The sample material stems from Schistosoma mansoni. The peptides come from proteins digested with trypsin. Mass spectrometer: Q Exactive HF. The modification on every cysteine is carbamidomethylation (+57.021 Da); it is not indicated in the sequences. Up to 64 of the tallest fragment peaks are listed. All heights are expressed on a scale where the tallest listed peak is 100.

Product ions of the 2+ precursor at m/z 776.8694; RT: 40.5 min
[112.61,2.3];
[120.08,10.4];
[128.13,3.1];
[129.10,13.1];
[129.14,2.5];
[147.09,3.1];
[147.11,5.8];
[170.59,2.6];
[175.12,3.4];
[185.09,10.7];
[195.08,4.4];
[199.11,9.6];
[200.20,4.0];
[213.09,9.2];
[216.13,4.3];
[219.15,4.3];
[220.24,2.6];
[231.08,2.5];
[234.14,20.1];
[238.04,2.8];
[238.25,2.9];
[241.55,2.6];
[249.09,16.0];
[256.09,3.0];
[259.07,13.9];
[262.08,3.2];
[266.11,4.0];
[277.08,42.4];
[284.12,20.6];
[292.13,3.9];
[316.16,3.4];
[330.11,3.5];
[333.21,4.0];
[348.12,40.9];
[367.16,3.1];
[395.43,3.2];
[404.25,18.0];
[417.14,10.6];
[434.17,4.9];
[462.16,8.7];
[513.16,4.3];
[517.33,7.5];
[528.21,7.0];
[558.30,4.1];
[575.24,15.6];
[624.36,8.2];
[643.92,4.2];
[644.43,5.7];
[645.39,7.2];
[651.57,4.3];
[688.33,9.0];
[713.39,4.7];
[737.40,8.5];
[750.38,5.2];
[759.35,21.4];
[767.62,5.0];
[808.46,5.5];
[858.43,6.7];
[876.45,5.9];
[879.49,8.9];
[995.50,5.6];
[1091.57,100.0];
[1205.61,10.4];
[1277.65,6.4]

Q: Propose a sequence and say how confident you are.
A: {"M(ox)EANPDAYQIAVSK": "high, 99%"}

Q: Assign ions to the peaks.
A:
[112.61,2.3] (?);
[120.08,10.4] (?);
[128.13,3.1] (?);
[129.10,13.1] (y1-H2O);
[129.14,2.5] (?);
[147.09,3.1] (?);
[147.11,5.8] (y1);
[170.59,2.6] (?);
[175.12,3.4] (?);
[185.09,10.7] (?);
[195.08,4.4] (?);
[199.11,9.6] (?);
[200.20,4.0] (?);
[213.09,9.2] (b2-CH4SO);
[216.13,4.3] (y2-H2O);
[219.15,4.3] (?);
[220.24,2.6] (?);
[231.08,2.5] (?);
[234.14,20.1] (y2);
[238.04,2.8] (?);
[238.25,2.9] (?);
[241.55,2.6] (?);
[249.09,16.0] (a2);
[256.09,3.0] (?);
[259.07,13.9] (b2-H2O);
[262.08,3.2] (?);
[266.11,4.0] (?);
[277.08,42.4] (b2);
[284.12,20.6] (b3-CH4SO);
[292.13,3.9] (int(YQ));
[316.16,3.4] (?);
[330.11,3.5] (b3-H2O);
[333.21,4.0] (y3);
[348.12,40.9] (b3);
[367.16,3.1] (?);
[395.43,3.2] (?);
[404.25,18.0] (y4);
[417.14,10.6] (?);
[434.17,4.9] (a4);
[462.16,8.7] (b4);
[513.16,4.3] (?);
[517.33,7.5] (y5);
[528.21,7.0] (?);
[558.30,4.1] (?);
[575.24,15.6] (int(PDAYQ));
[624.36,8.2] (?);
[643.92,4.2] (?);
[644.43,5.7] (?);
[645.39,7.2] (y6);
[651.57,4.3] (?);
[688.33,9.0] (int(PDAYQI));
[713.39,4.7] (?);
[737.40,8.5] (?);
[750.38,5.2] (?);
[759.35,21.4] (?);
[767.62,5.0] (?);
[808.46,5.5] (y7);
[858.43,6.7] (?);
[876.45,5.9] (?);
[879.49,8.9] (y8);
[995.50,5.6] (?);
[1091.57,100.0] (y10);
[1205.61,10.4] (y11);
[1277.65,6.4] (?)

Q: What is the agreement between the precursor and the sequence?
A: Theory gives m/z 776.8692; the error is then +0.2 ppm.

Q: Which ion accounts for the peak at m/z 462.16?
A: The ion at m/z 462.16 is b4, corresponding to the first 4 residues (MEAN), charge 1+.

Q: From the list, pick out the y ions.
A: y1, y2, y3, y4, y5, y6, y7, y8, y10 and y11.